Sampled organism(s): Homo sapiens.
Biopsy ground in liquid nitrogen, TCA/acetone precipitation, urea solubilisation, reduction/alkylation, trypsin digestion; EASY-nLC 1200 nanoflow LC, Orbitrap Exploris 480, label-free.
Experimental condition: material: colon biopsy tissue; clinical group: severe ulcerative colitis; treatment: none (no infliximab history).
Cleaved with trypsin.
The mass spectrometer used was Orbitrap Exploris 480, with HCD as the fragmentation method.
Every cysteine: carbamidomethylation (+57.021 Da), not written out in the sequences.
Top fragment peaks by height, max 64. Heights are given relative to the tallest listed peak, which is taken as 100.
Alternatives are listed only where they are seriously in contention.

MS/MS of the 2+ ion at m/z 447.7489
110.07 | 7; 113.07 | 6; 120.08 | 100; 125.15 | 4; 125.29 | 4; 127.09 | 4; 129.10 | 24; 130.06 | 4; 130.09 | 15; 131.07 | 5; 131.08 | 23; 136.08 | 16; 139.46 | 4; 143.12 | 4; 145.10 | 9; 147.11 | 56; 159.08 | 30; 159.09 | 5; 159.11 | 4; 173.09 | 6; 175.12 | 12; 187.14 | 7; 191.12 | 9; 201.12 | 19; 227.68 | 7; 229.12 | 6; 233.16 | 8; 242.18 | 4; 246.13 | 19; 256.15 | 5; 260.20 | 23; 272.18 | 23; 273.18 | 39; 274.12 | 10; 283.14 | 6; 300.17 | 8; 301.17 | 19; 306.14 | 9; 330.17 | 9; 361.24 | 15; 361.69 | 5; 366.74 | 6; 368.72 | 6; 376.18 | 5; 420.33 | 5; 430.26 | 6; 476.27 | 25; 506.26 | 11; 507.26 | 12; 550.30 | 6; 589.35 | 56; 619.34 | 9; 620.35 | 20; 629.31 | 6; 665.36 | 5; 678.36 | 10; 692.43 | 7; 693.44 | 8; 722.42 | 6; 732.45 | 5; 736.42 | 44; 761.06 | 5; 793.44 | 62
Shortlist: {"TGFLDTLK": "firm"}
Mods: none
Precursor error: -2.9 ppm
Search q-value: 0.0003
Source protein: Cyclin-dependent kinase 4 inhibitor D (CDKN2D, P55273)
Location: 84-91
Taxon: Homo sapiens
Order not fixed by the main ion series: none
Peak identities: 120.08 (Imm-F); 793.44 (y7); 147.11 (y1); 589.35 (y5); 736.42 (y6); 159.08 (b2); 476.27 (y4); 129.10 (y1-H2O); 260.20 (y2); 131.08 (a2); 361.24 (y3); 130.09 (y1-NH3); 330.17 (internal LDT); 306.14 (b3); 368.72 (y6 2+); 242.18 (y2-H2O)